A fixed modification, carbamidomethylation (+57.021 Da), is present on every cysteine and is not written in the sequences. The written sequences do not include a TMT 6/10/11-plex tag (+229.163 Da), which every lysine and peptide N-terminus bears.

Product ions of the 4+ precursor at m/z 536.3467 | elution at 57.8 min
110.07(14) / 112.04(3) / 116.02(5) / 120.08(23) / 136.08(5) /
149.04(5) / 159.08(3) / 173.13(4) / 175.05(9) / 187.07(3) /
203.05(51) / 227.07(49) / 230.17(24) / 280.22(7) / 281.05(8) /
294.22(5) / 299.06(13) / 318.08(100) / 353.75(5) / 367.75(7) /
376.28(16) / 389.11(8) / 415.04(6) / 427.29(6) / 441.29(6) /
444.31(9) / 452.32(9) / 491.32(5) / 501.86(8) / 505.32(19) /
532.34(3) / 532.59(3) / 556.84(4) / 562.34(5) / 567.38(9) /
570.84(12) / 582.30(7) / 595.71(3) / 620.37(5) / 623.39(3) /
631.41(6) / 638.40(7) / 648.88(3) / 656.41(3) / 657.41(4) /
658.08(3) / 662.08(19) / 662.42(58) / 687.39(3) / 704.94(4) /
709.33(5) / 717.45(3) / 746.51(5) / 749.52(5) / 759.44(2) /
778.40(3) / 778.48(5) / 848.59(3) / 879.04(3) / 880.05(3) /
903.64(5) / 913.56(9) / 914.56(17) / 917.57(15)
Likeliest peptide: KFFQMVGLKK (near certain, 99%)
Theoretical neutral mass: 2141.3570 Da | Matched intensity: 24% | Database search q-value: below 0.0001 | Observed mass: 2141.358 Da | Residues whose order the peaks leave open: L8-K9
Identified fragments: 230.17: whole tag, 120.08: immonium F, 505.32: b_4++, 376.28: y_1, 570.84: b_5++, 452.32: y_4++, 567.38: y_6++, 501.86: y_5++, 367.75: b_2++, 441.29: b_3++, 631.41: y_7++, 620.37: b_6++, 294.22: b_1++, 778.48: y_9++, 903.64: y_4, 704.94: y_8++, 648.88: b_7++

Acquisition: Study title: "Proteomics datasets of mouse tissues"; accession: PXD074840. Material from Mus musculus was analysed. Tissue-resolved proteome and N-glycoproteome atlas of adult male and female C57BL/6N mice across many tissues. Each tissue was analysed as a TMT 11-plex set of five males and five females plus a pooled reference. Recorded for this sample: strain: C57BL/6N; sex: male and female mixed in TMT set. Proteins were digested with trypsin. Which instrument and fragmentation? Orbitrap Exploris 240 and HCD.